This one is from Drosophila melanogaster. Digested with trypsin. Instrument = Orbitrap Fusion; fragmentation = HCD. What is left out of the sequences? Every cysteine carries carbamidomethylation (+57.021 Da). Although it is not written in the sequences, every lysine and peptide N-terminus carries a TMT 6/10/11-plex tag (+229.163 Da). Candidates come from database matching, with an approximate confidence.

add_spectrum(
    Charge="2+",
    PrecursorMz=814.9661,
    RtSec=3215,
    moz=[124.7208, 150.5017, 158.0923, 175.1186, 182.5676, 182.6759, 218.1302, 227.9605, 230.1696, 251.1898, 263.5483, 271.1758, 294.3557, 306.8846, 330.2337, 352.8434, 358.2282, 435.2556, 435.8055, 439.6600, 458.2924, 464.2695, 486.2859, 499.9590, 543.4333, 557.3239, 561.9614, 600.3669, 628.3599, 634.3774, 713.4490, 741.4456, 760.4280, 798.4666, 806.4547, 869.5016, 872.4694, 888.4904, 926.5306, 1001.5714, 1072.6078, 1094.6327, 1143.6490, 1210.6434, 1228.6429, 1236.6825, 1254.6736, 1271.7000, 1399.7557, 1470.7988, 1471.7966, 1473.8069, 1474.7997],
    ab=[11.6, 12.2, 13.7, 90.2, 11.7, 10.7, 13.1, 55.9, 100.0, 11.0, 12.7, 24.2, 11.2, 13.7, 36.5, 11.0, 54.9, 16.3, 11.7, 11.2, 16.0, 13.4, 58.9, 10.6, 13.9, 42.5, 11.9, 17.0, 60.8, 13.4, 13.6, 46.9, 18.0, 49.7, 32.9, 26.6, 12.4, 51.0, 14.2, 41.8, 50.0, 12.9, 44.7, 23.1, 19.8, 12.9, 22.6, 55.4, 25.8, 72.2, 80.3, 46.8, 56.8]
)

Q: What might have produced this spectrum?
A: QQAALGAGGSGTLLR (confidence 0.99)

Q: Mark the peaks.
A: 158.09 = y1-17, 175.12 = y1, 230.17 = tag ion, 271.18 = y2-17, 330.23 = a1, 358.23 = b1, 458.29 = a2, 486.29 = b2, 557.32 = b3, 600.37 = a4, 628.36 = b4, 713.45 = a5, 741.45 = b5, 760.43 = y8, 798.47 = b6, 806.45 = precursor-17(2+), 869.50 = b7, 888.49 = y10, 926.53 = b8, 1001.57 = y11, 1072.61 = y12, 1143.65 = y13, 1210.64 = b12-18, 1228.64 = b12, 1254.67 = y14-17, 1271.70 = y14

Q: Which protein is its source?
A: Disks large 1 tumor suppressor protein (dlg1, P31007), residues 602 to 616; it is shared, with other genes numbering 1.

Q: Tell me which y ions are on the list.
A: y1, y8, y10, y11, y12, y13 and y14.